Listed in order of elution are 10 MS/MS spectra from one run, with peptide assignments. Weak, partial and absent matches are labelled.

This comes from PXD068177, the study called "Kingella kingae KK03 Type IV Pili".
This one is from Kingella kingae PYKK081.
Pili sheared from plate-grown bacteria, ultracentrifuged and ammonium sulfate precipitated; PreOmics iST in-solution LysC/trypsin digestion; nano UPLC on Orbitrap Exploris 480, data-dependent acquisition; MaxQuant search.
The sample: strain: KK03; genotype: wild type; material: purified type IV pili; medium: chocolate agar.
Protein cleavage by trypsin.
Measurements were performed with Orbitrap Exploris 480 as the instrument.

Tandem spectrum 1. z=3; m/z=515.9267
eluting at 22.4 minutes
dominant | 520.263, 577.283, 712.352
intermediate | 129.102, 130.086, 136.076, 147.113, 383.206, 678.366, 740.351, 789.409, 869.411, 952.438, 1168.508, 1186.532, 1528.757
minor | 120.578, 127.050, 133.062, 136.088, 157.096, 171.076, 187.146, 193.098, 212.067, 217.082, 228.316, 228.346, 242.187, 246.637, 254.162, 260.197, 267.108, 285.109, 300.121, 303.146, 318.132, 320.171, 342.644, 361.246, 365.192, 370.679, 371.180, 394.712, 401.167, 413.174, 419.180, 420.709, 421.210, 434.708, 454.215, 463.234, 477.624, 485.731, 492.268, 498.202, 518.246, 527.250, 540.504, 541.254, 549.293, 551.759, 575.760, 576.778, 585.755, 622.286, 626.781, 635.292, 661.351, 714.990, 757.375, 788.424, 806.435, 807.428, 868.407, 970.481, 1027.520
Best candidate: RPEHGYQTTDTLK (prob. 99%)
Fragment matches: b5 (577.283), a6 (712.352), b4 (520.263), immonium Y (136.076), y1 (147.113), b6 (740.351), y6 (678.366), y1-NH3 (130.086), y1-H2O (129.102), b3 (383.206), b10-NH3 (1168.508), y7-NH3 (789.409), b8-NH3 (952.438), b7^2+ (434.708), a5 (549.293), b2 (254.162), y3 (361.246), y2 (260.197), int(TD) (217.082), int(TTDT) (419.180), int(TTD-H2O) (300.121), int(TTD) (318.132), b6^2+ (370.679), y7 (806.435), b7 (868.407), a4 (492.268), y7-H2O (788.424), y7-H2O^2+ (394.712), y2-H2O (242.187), b3-H2O (365.192), int(EH) (267.108)

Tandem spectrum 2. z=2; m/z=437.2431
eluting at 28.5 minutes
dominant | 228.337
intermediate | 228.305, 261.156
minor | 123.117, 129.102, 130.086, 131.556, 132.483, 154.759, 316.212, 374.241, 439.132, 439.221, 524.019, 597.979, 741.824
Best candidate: GNNTLIGGK (prob. 90%)
Fragment matches: y3 (261.156), y4 (374.241), y1-NH3 (130.086), y1-H2O (129.102)

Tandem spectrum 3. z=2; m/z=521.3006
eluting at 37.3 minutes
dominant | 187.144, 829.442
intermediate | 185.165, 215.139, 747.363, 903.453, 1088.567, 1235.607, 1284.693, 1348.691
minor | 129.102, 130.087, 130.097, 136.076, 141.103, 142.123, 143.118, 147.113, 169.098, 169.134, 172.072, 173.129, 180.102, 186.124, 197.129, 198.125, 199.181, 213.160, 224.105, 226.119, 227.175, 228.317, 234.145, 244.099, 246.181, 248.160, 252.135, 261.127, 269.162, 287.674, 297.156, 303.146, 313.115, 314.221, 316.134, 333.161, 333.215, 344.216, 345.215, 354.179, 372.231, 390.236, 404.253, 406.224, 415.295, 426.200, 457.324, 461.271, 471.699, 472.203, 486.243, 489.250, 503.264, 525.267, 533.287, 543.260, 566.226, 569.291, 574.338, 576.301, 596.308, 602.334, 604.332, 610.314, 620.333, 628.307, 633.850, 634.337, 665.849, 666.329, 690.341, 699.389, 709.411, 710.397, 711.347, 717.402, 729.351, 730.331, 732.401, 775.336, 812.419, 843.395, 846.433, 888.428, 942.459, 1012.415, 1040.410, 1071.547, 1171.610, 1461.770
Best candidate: VIPQAEVASK (prob. 99%)
Fragment matches: y8 (829.442), a2 (185.165), y1 (147.113), y6 (604.332), y1-H2O (129.102), y8-NH3 (812.419), y1-NH3 (130.087), b2 (213.160), int(PQAE) (426.200), int(PQAEVA) (596.308), int(PQAEV) (525.267), y2 (234.145), int(PQA) (297.156), y8-H2O^2+ (406.224), y5 (533.287), y4 (404.253)

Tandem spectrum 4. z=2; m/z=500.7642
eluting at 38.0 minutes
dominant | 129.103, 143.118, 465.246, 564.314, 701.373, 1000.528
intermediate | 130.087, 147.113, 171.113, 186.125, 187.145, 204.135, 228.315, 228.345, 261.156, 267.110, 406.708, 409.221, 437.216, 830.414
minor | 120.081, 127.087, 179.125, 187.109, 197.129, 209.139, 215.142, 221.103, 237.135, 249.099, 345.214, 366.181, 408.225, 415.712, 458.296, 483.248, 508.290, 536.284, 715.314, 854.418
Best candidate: GLEHVGFGGK (prob. 99%)
Fragment matches: y7 (701.373), a2 (143.118), y5 (465.246), y6 (564.314), y1-H2O (129.103), p (1000.528), y1 (147.113), b2 (171.113), y3 (261.156), y8 (830.414), y1-NH3 (130.087), b4 (437.216), y2 (204.135), a4 (409.221), int(EH) (267.110), y2-H2O (186.125), y8-H2O^2+ (406.708), a5 (508.290), b5 (536.284), y4 (408.225), int(EH-H2O) (249.099), y8^2+ (415.712), immonium F (120.081), b9 (854.418), int(HV) (237.135), int(HV-CO) (209.139), y2-NH3 (187.109)

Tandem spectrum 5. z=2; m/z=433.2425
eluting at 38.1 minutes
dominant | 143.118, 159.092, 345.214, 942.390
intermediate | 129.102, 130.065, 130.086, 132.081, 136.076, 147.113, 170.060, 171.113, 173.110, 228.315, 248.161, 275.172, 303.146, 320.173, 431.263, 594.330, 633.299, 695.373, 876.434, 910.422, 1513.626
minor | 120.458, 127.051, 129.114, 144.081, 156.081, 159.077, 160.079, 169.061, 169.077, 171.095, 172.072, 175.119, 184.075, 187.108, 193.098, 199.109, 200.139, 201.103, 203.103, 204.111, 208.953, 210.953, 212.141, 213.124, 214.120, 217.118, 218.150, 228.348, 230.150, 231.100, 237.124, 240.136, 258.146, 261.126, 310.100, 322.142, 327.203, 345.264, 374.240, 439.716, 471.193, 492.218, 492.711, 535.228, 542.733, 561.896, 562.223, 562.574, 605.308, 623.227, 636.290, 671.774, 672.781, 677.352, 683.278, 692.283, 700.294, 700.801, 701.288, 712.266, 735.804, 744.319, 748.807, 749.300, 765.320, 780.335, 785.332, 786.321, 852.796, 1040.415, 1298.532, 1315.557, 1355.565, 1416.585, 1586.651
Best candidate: GITYGVGAK (prob. 99%)
Fragment matches: a2 (143.118), y1 (147.113), y7 (695.373), b2 (171.113), y1-H2O (129.102), y5 (431.263), y1-NH3 (130.086), immonium Y (136.076), y6 (594.330), y3 (275.172), y3-NH3 (258.146), y4 (374.240), int(TYG) (322.142), y2 (218.150), y2-H2O (200.139), int(GVG) (214.120)

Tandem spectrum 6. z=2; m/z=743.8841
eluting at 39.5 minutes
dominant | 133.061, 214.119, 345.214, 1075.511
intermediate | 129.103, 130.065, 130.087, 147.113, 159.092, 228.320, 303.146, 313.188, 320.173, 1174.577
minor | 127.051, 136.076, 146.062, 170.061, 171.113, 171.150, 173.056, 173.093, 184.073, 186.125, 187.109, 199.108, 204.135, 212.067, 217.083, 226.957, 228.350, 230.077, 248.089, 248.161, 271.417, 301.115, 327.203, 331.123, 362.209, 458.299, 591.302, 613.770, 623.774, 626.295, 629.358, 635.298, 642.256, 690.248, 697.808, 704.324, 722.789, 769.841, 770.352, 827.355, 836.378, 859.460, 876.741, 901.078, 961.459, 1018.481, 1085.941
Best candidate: VNVVGGGETGQSGAVR (prob. 90%)
Fragment matches: y12 (1075.511), b2 (214.119), b3 (313.188), y13 (1174.577), y11 (1018.481), y10 (961.459), a2 (186.125), int(GGGE) (301.115)

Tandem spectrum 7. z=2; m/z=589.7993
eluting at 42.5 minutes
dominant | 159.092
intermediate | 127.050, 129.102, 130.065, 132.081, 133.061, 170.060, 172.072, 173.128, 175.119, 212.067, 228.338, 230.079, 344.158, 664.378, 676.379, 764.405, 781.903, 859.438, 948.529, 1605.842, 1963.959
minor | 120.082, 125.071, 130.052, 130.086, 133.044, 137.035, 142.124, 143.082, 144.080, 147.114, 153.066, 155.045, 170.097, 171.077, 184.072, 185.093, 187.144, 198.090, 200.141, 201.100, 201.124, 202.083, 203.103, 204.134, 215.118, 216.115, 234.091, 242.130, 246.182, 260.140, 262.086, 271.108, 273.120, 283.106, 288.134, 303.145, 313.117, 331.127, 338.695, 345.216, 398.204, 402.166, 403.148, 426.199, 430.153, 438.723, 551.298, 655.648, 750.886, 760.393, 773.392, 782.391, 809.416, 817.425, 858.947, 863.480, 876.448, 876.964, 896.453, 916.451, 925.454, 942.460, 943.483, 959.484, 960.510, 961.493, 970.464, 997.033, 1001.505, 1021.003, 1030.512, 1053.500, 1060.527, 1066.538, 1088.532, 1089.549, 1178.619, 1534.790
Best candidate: SNNVNVGVGYR (prob. 90%)
Fragment matches: y1 (175.119), y7 (764.405), a3 (288.134), y5 (551.298), b2-H2O (184.072), b2 (202.083), y8 (863.480)

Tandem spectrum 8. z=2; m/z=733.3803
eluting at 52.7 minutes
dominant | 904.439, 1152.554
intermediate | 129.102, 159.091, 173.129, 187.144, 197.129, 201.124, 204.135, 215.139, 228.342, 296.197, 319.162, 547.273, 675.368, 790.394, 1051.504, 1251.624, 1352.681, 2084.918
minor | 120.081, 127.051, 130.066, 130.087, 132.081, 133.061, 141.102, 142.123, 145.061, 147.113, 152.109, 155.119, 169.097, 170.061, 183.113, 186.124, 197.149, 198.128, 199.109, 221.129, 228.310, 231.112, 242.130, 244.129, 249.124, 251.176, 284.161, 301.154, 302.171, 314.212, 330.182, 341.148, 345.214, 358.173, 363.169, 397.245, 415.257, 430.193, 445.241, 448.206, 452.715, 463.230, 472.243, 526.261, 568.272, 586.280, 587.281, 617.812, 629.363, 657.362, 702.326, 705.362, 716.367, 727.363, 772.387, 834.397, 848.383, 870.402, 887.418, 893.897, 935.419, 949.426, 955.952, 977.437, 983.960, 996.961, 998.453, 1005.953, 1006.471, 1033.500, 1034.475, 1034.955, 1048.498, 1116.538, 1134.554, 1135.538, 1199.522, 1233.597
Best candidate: TIVTEFLDTQGNK (prob. 75%) or something else (prob. 25%)
Fragment matches: y10 (1152.554), b2-H2O (197.129), b2 (215.139), a2 (187.144), y11 (1251.624), b3-H2O (296.197), int(VT-CO) (173.129), y9 (1051.504), int(VT) (201.124), y1-H2O (129.102), y9-NH3 (1034.475), y1 (147.113), immonium F (120.081), y10-NH3 (1135.538), b4 (415.257), y10-H2O (1134.554), y1-NH3 (130.087), y9-H2O (1033.500), b4-H2O (397.245), y9^2+ (526.261), y2-NH3 (244.129), y3-NH3 (301.154), y11-H2O (1233.597), int(VT-H2O) (183.113), y11-NH3^2+ (617.812), y10-NH3^2+ (568.272), b3 (314.212)

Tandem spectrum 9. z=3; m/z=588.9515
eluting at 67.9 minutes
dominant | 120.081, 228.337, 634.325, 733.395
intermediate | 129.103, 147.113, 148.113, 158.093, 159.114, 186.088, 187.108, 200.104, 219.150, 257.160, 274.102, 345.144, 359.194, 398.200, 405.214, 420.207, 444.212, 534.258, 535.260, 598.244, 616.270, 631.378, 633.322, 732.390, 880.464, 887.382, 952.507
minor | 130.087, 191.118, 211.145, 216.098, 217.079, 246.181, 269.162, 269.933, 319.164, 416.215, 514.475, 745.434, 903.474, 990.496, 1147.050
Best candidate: NAEETAAQAFVVNTGDK (prob. 90%)
Fragment matches: immonium F (120.081), int(TGD) (274.102), b6-H2O (598.244), y6 (633.322), y4 (420.207), a2 (158.093), y1-H2O (129.103), y1 (147.113), y7 (732.390), b2 (186.088), y5 (534.258), y1-NH3 (130.087), y3 (319.164)

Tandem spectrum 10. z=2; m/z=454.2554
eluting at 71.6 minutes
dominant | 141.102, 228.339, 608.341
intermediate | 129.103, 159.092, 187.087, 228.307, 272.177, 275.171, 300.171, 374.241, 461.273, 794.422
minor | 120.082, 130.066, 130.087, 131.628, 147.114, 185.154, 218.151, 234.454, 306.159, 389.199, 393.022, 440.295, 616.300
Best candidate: IWFSVGAK (prob. 99%)
Fragment matches: y6 (608.341), y7 (794.422), a2 (272.177), y3 (275.171), immonium W (159.092), y5 (461.273), y1-H2O (129.103), y4 (374.241), b2 (300.171), y2 (218.151), y1 (147.114), immonium F (120.082), y7-NH3^2+ (389.199), y1-NH3 (130.087)